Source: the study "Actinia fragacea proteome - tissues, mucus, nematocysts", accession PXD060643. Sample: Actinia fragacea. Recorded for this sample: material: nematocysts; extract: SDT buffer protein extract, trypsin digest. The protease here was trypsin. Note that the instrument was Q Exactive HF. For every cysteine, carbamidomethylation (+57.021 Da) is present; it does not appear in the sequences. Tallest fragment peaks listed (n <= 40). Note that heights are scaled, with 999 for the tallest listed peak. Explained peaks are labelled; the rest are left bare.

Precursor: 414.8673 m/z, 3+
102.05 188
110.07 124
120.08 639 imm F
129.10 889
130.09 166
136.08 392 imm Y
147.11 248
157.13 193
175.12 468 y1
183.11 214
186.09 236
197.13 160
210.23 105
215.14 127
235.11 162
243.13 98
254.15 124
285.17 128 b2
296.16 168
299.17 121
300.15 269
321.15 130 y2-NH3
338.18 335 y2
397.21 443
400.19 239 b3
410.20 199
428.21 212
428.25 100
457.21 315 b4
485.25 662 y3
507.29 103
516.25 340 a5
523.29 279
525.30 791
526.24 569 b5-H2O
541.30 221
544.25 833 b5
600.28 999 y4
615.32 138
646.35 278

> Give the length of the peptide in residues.
10 residues long.

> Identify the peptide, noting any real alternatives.
- RQDGSVDFYR 99%